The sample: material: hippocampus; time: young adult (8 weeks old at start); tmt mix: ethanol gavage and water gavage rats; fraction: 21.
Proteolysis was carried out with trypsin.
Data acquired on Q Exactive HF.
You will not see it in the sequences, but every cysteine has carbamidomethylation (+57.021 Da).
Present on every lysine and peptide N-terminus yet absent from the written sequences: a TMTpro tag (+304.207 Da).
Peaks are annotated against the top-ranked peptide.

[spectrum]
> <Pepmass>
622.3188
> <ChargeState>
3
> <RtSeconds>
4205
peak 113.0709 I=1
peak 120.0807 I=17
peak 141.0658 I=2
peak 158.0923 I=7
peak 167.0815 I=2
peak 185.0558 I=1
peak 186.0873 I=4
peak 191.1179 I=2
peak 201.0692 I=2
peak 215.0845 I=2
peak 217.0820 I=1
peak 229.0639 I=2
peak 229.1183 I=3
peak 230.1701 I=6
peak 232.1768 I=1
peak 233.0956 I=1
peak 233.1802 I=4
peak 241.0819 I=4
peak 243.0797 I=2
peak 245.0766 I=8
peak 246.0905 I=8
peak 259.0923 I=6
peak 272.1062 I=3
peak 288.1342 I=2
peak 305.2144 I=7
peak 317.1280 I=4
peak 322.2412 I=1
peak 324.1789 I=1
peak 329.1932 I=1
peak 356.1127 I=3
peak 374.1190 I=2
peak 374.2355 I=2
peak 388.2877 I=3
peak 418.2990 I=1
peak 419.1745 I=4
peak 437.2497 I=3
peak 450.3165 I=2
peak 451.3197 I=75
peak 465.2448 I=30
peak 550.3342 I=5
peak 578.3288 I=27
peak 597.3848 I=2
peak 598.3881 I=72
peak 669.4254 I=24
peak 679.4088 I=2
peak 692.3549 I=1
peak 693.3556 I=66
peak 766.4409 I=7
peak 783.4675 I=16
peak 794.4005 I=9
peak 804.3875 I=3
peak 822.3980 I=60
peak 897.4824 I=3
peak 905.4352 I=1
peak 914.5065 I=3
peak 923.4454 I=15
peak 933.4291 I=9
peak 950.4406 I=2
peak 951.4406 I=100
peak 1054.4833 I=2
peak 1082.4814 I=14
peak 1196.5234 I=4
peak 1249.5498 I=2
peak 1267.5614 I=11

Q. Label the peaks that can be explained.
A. {"451.3197": "y1", "598.3881": "y2", "669.4254": "y3", "783.4675": "y4", "914.5065": "y5", "465.2448": "b1", "578.3288": "b2", "693.3556": "b3", "822.3980": "b4", "951.4406": "b5", "1082.4814": "b6", "1196.5234": "b7", "1267.5614": "b8", "766.4409": "y4-NH3", "897.4824": "y5-NH3", "804.3875": "b4-H2O", "933.4291": "b5-H2O", "1249.5498": "b8-H2O", "437.2497": "a1", "550.3342": "a2", "794.4005": "a4", "923.4454": "a5", "1054.4833": "a6", "158.0923": "internal NA-CO", "186.0873": "internal NA", "217.0820": "internal DE-CO", "229.1183": "internal LD", "241.0819": "internal EE-H2O", "245.0766": "internal DE", "246.0905": "internal MN", "259.0923": "internal EE", "317.1280": "internal MNA", "374.1190": "internal DEE", "120.0807": "imm(F)", "305.2144": "whole tag"}

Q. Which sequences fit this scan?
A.
#1 CLDEEMNAFK	very high, 99%

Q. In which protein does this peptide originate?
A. Septin (Septin6, A0A8I6AA08), residues 388 to 397.